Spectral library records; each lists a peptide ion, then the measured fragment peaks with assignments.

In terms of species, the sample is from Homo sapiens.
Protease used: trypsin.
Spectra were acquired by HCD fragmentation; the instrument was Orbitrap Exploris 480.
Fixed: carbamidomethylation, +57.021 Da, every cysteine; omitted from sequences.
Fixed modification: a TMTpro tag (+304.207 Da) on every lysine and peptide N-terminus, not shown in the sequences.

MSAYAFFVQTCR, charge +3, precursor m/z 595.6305
110.071,86
120.081,999 <F immonium>
136.076,581 <Y immonium>
159.092,42
175.119,111 <y1>
207.113,38
219.149,45
230.170,141
264.134,63
267.149,57
282.145,45
305.215,97 <tag ion>
318.123,39 <y2-NH3>
376.288,55
388.288,37
404.283,200
436.197,75 <y3>
436.255,74 <b1>
451.320,266
503.351,237
508.341,164
523.287,111 <b2>
547.228,40 <y4-NH3>
548.373,47
564.256,171 <y4>
564.404,76
566.329,60 <a3>
616.435,347
634.373,40
663.325,182 <y5>
664.436,40
671.405,78
720.884,97
729.393,64 <a4>
735.472,48
757.387,230 <b4>
810.393,133 <y6>
828.424,210 <b5>
878.443,101
957.461,63 <y7>
Confidence: very high

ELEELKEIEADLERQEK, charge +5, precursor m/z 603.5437
110.071,999
120.081,668
136.076,222
152.057,226
175.119,310
230.170,368
305.215,569 <tag ion>
388.288,479
390.303,179
392.696,177
404.284,136
418.299,283
434.257,336 <b1>
451.320,601 <y1>
505.295,184
538.352,185
546.359,287
547.340,188 <b2>
553.828,169 <y6++>
562.354,150 <y2-H2O>
564.830,302
574.389,231
600.350,273
646.860,334 <y8++>
647.326,451
656.892,153
657.392,158
670.337,173
675.911,290 <b6++>
676.379,226 <b3>
691.403,308
700.407,346
711.382,444 <y9++>
740.431,266 <b7++>
767.923,135 <y10++>
784.385,366
805.426,478 <b4>
897.471,155
961.445,153
979.453,155
Confidence: very high

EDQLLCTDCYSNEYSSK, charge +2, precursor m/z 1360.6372
136.076,51 <Y immonium>
173.149,44
175.156,56
230.170,612
244.093,61 <int(DQ)>
248.193,51
305.214,272 <tag ion>
357.176,38 <int(DQL)>
377.112,61 <int(CTD)>
388.287,103
406.262,109 <a1>
434.256,359 <b1>
451.319,423 <y1>
477.299,40
538.352,415 <y2>
548.279,33
549.283,999 <b2>
566.310,82
625.383,528 <y3>
649.347,199 <a3>
676.339,39
677.342,987 <b3>
762.431,334 <a4>
788.447,347 <y4>
790.425,877 <b4>
875.515,104 <a5>
899.478,47 <y5-H2O>
903.510,555 <b5>
917.489,145 <y5>
972.532,69
1031.532,123 <y6>
1035.545,86 <a6>
1063.541,148 <b6>
1118.565,184 <y7>
1164.588,43 <b7>
1279.615,154 <b8>
1411.653,37 <a9>
1439.645,43 <b9>
1441.656,99 <y9>
1556.686,38 <y10>
Confidence: very high

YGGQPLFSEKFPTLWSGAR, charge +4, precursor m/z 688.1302
110.071,201
120.081,463 <F immonium>
136.076,55 <Y immonium>
173.128,60
175.119,96 <y1>
181.097,53
183.149,291 <int(PL-CO)>
211.144,124 <int(PL)>
219.134,103
230.170,122
291.664,54
300.178,59
305.215,199 <tag ion>
355.693,59
388.288,169
390.209,55 <y4>
404.220,58
451.320,52
468.278,188 <b1>
525.300,196 <b2>
576.289,88 <y5>
582.321,297 <b3>
599.348,197
600.315,138
635.834,120
649.385,95 <int(SEK)>
682.385,177 <a4>
710.380,999 <b4>
790.420,83 <y7>
796.453,111 <int(FSEK)>
806.911,73
841.964,92 <y12++>
887.474,431 <y8>
915.496,87 <y13++>
915.999,118 <y13++ isotope>
920.517,67 <b6>
1034.542,101 <y9>
1062.564,136
1527.802,55
1674.870,84
Confidence: very high